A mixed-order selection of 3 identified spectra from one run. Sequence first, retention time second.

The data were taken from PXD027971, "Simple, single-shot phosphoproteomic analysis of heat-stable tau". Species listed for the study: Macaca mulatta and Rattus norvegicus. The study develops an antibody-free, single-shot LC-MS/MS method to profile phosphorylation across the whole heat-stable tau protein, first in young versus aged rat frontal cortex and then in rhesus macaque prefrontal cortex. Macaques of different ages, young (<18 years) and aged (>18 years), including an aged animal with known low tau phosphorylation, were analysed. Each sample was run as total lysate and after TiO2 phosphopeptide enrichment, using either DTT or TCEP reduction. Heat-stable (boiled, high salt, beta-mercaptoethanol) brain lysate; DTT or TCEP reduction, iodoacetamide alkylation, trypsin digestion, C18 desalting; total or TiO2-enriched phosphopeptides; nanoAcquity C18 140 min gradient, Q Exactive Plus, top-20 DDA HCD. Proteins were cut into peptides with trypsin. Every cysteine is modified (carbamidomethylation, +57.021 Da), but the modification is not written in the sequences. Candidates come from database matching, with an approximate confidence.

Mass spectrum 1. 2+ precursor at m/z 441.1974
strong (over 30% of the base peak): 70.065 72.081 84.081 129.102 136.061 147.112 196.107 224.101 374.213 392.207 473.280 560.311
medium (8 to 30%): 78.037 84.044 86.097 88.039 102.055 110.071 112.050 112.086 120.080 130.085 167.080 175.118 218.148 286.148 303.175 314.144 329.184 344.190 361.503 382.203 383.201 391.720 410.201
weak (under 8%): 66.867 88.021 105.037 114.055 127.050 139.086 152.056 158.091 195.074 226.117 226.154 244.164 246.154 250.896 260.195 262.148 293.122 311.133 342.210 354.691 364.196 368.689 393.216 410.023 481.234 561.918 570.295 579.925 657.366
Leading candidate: GS[+79.9663]PSVAGAR (confidence 99%)
Annotated peaks: 175.118 is y1, 246.154 is y2, 303.175 is y3, 374.213 is y4, 473.280 is y5, 560.311 is y6, 657.366 is y7, 329.184 is y7^2+, 158.091 is y1-NH3, 286.148 is y3-NH3, 127.050 is b2-H3PO4, 224.101 is b3-H3PO4, 311.133 is b4-H3PO4, 410.201 is b5-H3PO4, 481.234 is b6-H3PO4, 392.207 is precursor-H3PO4^2+, 70.065 is P immonium, 72.081 is V immonium, 112.086 is R-NH3 immonium
Elution time: 30.1 minutes

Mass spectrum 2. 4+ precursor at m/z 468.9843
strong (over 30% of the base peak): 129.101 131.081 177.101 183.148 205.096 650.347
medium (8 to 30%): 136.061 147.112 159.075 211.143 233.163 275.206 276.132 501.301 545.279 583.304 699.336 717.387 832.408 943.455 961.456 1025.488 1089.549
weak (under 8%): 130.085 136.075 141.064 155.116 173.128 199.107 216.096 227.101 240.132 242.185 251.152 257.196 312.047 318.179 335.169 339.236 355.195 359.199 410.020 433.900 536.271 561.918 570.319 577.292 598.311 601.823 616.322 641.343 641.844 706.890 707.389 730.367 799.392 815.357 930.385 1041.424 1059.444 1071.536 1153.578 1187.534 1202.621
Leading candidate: SAGFIPIKEDFS[+79.9663]PEKK (confidence 99%)
Annotated peaks: 147.112 is y1, 275.206 is y2, 501.301 is y4, 251.152 is y4^2+, 815.357 is y6, 930.385 is y7, 1059.444 is y8, 1187.534 is y9, 699.336 is y11^2+, 159.075 is b2, 216.096 is b3, 129.101 is y1-H2O, 130.085 is y1-NH3, 257.196 is y2-H2O, 570.319 is y5-H3PO4, 717.387 is y6-H3PO4, 359.199 is y6-H3PO4^2+, 832.408 is y7-H3PO4, 961.456 is y8-H3PO4, 1041.424 is y8-H2O, 1089.549 is y9-H3PO4, 545.279 is y9-H3PO4^2+, 1202.621 is y10-H3PO4, 601.823 is y10-H3PO4^2+, 650.347 is y11-H3PO4^2+, 706.890 is y12-H3PO4^2+, 141.064 is b2-H2O, 131.081 is a2, 177.101 is int. GF-CO, 183.148 is int. IP-CO, 199.107 is int. PE-CO, 205.096 is int. GF, 211.143 is int. IP, 227.101 is int. PE, 242.185 is int. IK, 276.132 is int. AGF, 318.179 is int. GFI, 339.236 is int. PIK, 355.195 is int. PEK, 583.304 is int. PIKED, 730.367 is int. PIKEDF, 707.389 is y12-H3PO4^2+ iso1
Elution time: 106.2 minutes

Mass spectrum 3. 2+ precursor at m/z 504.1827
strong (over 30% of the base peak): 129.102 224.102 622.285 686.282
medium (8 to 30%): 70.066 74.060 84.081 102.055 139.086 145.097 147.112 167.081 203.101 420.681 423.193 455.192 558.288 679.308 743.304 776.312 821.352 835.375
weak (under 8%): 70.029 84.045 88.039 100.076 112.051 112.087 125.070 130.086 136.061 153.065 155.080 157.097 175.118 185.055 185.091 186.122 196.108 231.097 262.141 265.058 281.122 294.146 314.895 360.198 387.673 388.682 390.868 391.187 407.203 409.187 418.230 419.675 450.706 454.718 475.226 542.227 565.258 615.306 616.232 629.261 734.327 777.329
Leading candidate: S[+79.9663]PGGSTM[+15.9949]M[+15.9949]K (confidence 99%)
Annotated peaks: 147.112 is y1, 294.146 is y2, 542.227 is y4, 629.261 is y5, 686.282 is y6, 743.304 is y7, 420.681 is y8^2+, 265.058 is b2, 129.102 is y1-H2O, 130.086 is y1-NH3, 622.285 is y6-CH4SO, 679.308 is y7-CH4SO, 388.682 is y8-CH4SO^2+, 167.081 is b2-H3PO4, 224.102 is b3-H3PO4, 281.122 is b4-H3PO4, 616.232 is b7-H3PO4, 455.192 is precursor-H3PO4^2+, 155.080 is int. PG, 70.066 is P immonium, 74.060 is T immonium, 84.081 is K-NH3 immonium
Elution time: 17.4 minutes